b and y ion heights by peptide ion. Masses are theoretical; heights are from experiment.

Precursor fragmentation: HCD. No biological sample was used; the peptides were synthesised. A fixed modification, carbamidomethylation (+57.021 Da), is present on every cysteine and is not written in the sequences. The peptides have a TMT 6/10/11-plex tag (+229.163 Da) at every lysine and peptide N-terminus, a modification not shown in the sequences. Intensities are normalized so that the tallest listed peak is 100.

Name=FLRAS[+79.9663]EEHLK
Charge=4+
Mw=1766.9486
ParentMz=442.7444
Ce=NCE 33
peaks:
245.18 = 6 y2++
313.71 = 12 y3++
323.72 = 7 b3++
359.23 = 2 b4++
376.28 = 100 y1
377.24 = 4 b1
378.23 = 9 y4++
427.21 = 10 b8+++
489.36 = 60 y2
507.25 = 2 b6++
571.78 = 17 b7++
640.31 = 8 b8++
//

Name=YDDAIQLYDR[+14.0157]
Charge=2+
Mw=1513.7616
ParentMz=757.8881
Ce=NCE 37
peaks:
189.13 = 100 y1
304.16 = 4 y2
393.23 = 9 b1
467.22 = 3 y3
508.26 = 14 b2
580.31 = 2 y4
623.29 = 27 b3
694.32 = 21 b4
708.37 = 2 y5
807.41 = 10 b5
821.45 = 1 y6
892.49 = 6 y7
935.47 = 6 b6
1007.52 = 2 y8
1048.55 = 1 b7
//

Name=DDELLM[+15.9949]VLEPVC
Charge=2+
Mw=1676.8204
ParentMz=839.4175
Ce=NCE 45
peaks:
179.05 = 99 y1
278.12 = 33 y2
345.20 = 15 b1
375.17 = 31 y3
460.22 = 45 b2
589.27 = 83 b3
702.35 = 100 b4
815.43 = 87 b5
962.47 = 32 b6
1061.54 = 7 b7
1174.62 = 2 b8
//

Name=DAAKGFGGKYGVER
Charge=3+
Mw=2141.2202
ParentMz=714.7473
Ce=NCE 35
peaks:
175.12 = 100 y1
304.16 = 7 y2
345.20 = 56 b1
403.23 = 1 y3
416.23 = 16 b2
422.77 = 8 b4++
451.28 = 8 b5++
460.25 = 10 y4
487.27 = 12 b3
490.79 = 3 y6++
519.30 = 2 y7++
524.81 = 10 b6++
547.81 = 7 y8++
553.32 = 3 b7++
621.35 = 5 y9++
623.31 = 8 y5
649.86 = 8 y10++
760.46 = 6 b9++
828.49 = 9 y11++
842.00 = 6 b10++
844.53 = 4 b4
864.00 = 9 y12++
870.51 = 7 b11++
899.52 = 37 y13++
901.55 = 3 b5
920.04 = 5 b12++
984.56 = 48 b13++
1037.59 = 3 y7
1094.62 = 7 y8
1241.68 = 3 y9
1298.71 = 8 y10
//

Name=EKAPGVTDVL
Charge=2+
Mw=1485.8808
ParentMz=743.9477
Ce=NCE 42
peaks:
132.10 = 2 y1
231.17 = 6 y2
359.21 = 9 b1
471.29 = 42 b5++
520.83 = 19 b6++
571.35 = 11 b7++
628.87 = 100 b8++
678.40 = 3 b9++
700.39 = 2 y7
716.47 = 12 b2
787.51 = 10 b3
941.58 = 5 b5
1040.65 = 3 b6
1256.73 = 3 b8
//

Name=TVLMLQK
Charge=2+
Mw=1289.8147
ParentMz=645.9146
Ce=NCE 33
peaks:
331.22 = 75 b1
376.28 = 75 y1
430.29 = 100 b2
504.33 = 75 y2
543.37 = 75 b3
617.42 = 75 y3
674.41 = 75 b4
748.46 = 75 y4
787.49 = 50 b5
861.54 = 75 y5
915.55 = 25 b6
960.61 = 50 y6
//

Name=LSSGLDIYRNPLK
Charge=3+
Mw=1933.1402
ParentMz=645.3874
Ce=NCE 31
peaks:
293.71 = 5 y3++
343.25 = 10 b1
350.73 = 1 y4++
376.28 = 11 y1
428.78 = 1 y5++
430.29 = 5 b2
489.36 = 3 y2
510.31 = 2 y6++
517.32 = 1 b3
566.86 = 100 y7++
574.34 = 2 b4
586.41 = 22 y3
617.85 = 16 b9++
624.37 = 12 y8++
674.87 = 18 b10++
687.42 = 3 b5
700.46 = 14 y4
709.42 = 3 y10++
752.94 = 4 y11++
779.94 = 4 b12++
796.45 = 18 y12++
802.45 = 58 b6
915.53 = 10 b7
1078.60 = 2 b8
//

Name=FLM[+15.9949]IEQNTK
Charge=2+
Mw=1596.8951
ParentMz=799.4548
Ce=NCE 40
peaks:
376.28 = 72 y1
377.24 = 100 b1
477.32 = 25 y2
490.32 = 51 b2
591.37 = 20 y3
637.36 = 5 b3
719.42 = 20 y4
848.47 = 14 y5
961.55 = 7 y6
//

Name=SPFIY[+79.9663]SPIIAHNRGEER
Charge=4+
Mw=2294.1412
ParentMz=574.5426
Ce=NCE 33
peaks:
175.12 = 6 y1
304.16 = 11 y2
317.20 = 12 b1
361.19 = 2 y9+++
380.69 = 1 y6++
414.26 = 3 b2
431.23 = 25 y11+++
449.22 = 4 y7++
460.24 = 6 y12+++
484.74 = 18 y8++
490.23 = 1 y4
541.28 = 61 y9++
561.32 = 77 b3
578.95 = 10 y14+++
597.82 = 24 y10++
646.35 = 100 y11++
674.41 = 57 b4
689.86 = 49 y12++
811.38 = 38 y13++
867.92 = 4 y14++
917.44 = 10 b5
1004.47 = 6 b6
//

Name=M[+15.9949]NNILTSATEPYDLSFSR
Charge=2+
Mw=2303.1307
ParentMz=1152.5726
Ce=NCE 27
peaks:
377.21 = 17 b1
609.34 = 100 y5
718.38 = 17 b4
831.46 = 17 b5
984.48 = 67 y8
1320.67 = 17 b10
//

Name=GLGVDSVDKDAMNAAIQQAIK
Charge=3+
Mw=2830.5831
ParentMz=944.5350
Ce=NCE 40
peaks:
287.19 = 22 b1
376.28 = 100 y1
400.28 = 13 b2
457.30 = 18 b3
489.36 = 28 y2
556.37 = 12 b4
560.40 = 22 y3
665.39 = 6 b9++
671.39 = 45 b5
688.46 = 12 y4
722.91 = 36 b10++
758.42 = 32 b6
816.51 = 14 y5
823.94 = 12 b12++
857.49 = 7 b7
880.97 = 39 b13++
916.48 = 27 b14++
929.60 = 8 y6
952.00 = 20 b15++
972.52 = 27 b8
1008.55 = 5 b16++
1071.67 = 4 y8
1072.57 = 4 b17++
//

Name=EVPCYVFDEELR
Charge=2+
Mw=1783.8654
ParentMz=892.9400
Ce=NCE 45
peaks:
175.12 = 33 y1
288.20 = 32 y2
359.21 = 100 b1
417.25 = 8 y3
458.28 = 27 b2
546.29 = 21 y4
555.33 = 1 b3
661.32 = 2 y5
715.36 = 9 b4
808.38 = 2 y6
878.43 = 5 b5
907.45 = 2 y7
977.50 = 1 b6
1070.52 = 1 y8
1327.60 = 2 y10
//